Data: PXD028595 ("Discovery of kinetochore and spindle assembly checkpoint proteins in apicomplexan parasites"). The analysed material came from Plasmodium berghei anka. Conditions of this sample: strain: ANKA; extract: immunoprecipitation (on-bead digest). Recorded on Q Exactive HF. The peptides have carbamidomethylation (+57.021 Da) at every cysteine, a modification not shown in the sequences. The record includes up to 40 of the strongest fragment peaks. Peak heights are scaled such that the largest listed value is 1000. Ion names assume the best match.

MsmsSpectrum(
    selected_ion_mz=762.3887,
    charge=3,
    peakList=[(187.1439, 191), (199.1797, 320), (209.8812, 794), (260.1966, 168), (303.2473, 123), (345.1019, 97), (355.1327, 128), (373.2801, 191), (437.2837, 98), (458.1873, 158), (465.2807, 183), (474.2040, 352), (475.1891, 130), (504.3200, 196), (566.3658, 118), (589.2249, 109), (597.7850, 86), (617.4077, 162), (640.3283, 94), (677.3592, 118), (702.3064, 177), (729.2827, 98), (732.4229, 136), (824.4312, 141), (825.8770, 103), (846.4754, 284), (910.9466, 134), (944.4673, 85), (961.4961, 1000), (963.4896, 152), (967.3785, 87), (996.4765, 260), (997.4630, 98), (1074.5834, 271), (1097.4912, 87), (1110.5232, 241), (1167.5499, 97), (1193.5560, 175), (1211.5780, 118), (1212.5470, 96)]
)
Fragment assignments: y8+ 961.50, int NDIM 474.20, a2+ 199.18, y7+ 846.48, y9+ 1074.58, b9+ 996.48, b10+ 1110.52, y4+ 504.32, y3+ 373.28, y3++ 187.14, b4+ 465.28, b11-H2O+ 1193.56, y2+ 260.20, y5+ 617.41, int LDND 458.19, b7+ 824.43, y6+ 732.42, y16++ 910.95, int PN[Deamidated]FN[Deamidated] 475.19, b6+ 677.36, b11+ 1211.58, b15-H2O++ 825.88, b9+ M+1 997.46, a4+ 437.28, int DND 345.10, y8-NH3+ 944.47
Assignment: IITHPN[Deamidated]FN[Deamidated]GNTLDNDIMLIK
Est. probability: 95%
Molecular formula: C101H161N25O33S; Theoretical neutral mass: 2284.1409 Da; Precursor neutral mass: 2284.144 Da